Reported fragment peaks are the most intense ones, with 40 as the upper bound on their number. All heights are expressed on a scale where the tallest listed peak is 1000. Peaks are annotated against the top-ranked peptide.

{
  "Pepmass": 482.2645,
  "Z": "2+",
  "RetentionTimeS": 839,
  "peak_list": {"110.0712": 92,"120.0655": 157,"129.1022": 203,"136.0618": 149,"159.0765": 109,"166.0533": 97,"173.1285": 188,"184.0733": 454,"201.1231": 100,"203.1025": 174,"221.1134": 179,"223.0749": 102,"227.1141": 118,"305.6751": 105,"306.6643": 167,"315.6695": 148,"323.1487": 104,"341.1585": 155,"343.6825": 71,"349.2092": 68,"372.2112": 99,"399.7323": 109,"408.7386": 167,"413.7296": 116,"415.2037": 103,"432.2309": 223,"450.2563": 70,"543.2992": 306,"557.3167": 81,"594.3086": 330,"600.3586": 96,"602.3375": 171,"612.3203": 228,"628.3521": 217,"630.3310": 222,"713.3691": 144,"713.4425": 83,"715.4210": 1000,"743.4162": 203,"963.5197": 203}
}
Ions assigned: 120.0655 = y1, 221.1134 = y2, 415.2037 = b4, 543.2992 = b5, 630.3310 = b6, 315.6695 = b6^2+, 743.4162 = b7, 372.2112 = b7^2+, 203.1025 = y2-H2O, 227.1141 = b2-NH3, 341.1585 = b3-NH3, 612.3203 = b6-H2O, 306.6643 = b6-H2O^2+, 413.7296 = b8-H2O^2+, 602.3375 = a6, 715.4210 = a7, 963.5197 = prec
Best hit: SRNGKSLTT [0.98]
Elemental formula: C38H70N14O15
Theoretical neutral mass: 962.5145 Da
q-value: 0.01
Organism: Homo sapiens
Precursor neutral mass: 962.514 Da

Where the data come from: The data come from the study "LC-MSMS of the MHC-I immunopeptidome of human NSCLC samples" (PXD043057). The sample was taken from Homo sapiens. Sample conditions: material: lung tumor tissue; clinical group: non-small cell lung carcinoma; extract: MHC class I immunoprecipitation (W6/32), eluted peptides. Undigested sample; no protease applied. Instrument used: orbitrap.